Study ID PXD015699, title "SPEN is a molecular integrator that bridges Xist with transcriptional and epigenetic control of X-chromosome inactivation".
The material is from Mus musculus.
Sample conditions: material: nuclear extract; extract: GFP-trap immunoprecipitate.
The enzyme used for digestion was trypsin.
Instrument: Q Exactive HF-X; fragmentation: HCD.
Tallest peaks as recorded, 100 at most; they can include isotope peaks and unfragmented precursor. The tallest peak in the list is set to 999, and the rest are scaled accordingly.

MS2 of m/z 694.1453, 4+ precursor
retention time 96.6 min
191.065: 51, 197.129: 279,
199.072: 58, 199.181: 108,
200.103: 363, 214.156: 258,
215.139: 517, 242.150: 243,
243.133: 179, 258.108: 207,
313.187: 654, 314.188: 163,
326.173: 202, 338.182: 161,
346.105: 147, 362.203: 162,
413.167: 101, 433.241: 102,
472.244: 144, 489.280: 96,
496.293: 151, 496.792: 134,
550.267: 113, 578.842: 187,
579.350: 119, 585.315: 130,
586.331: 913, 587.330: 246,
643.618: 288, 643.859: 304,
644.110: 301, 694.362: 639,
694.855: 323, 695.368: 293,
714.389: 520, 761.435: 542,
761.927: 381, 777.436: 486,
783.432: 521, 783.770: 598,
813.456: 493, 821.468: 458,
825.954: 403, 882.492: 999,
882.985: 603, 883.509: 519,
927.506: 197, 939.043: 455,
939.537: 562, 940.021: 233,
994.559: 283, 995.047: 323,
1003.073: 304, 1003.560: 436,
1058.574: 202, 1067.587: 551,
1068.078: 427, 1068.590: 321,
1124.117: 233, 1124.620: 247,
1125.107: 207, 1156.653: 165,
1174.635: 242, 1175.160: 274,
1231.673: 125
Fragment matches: 362.203 [y3] | 433.241 [y4] | 578.842 [y10++] | 761.435 [y13++] | 825.954 [y14++] | 882.492 [y15++] | 939.043 [y16++] | 1003.073 [y17++] | 1067.587 [y18++] | 1124.117 [y19++] | 1174.635 [y20++] | 783.432 [y20+++] | 313.187 [b3] | 994.559 [y17-NH3++] | 1058.574 [y18-H2O++] | 472.244 [internal-TLEQ] | 314.188 [b3 13C] | 783.770 [y20+++ 13C] | 939.537 [y16++ 13C] | 1124.620 [y19++ 13C]
Top hit: LAQLTLEQILEHLDNLRLNLANTK
How sure: very high
Modifications: none
Calculated monoisotopic mass: 2772.5498 Da
Precursor error: +0.8 ppm
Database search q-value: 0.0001
Organism: Mus musculus
Order taken from the database: L1-Q3, H12-D14, N15-L20, N22-K24